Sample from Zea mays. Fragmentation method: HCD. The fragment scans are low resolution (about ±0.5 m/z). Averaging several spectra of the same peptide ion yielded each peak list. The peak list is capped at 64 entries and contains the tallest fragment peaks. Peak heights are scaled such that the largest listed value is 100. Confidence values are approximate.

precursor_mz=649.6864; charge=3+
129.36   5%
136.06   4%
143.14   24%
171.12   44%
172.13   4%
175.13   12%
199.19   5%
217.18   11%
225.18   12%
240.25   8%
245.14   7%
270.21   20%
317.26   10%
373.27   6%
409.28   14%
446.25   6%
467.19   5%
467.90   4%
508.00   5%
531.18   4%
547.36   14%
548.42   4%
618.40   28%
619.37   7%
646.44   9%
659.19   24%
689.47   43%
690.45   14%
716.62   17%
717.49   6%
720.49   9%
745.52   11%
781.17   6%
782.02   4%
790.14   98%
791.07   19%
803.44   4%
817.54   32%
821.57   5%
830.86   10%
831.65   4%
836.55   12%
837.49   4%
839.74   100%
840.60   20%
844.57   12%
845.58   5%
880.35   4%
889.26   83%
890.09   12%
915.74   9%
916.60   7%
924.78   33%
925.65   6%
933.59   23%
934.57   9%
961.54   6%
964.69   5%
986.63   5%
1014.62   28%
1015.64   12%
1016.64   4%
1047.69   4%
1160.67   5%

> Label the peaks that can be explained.
| m/z | ion |
|---|---|
| 143.14 | a2 |
| 171.12 | b2 |
| 175.13 | y1 |
| 270.21 | b3 |
| 317.26 | y3 |
| 446.25 | y4 |
| 508.00 | b9++ |
| 547.36 | y5 |
| 548.42 | y5 M+1 |
| 618.40 | y6 |
| 619.37 | y6 M+1 |
| 659.19 | y12++ |
| 689.47 | y7 |
| 690.45 | y7 M+1 |
| 716.62 | y13++ |
| 790.14 | y14++ |
| 836.55 | y8 |
| 837.49 | y8 M+1 |
| 839.74 | y15++ |
| 889.26 | y16++ |
| 915.74 | y17-H2O++ |
| 924.78 | y17++ |
| 933.59 | y9 |
| 934.57 | y9 M+1 |
| 1014.62 | b9 |
| 1015.64 | b9 M+1 |
| 1047.69 | y10 |
| 1160.67 | y11 |

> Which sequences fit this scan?
VAVVFDRLNPFAATEAAR
ID confidence: near certain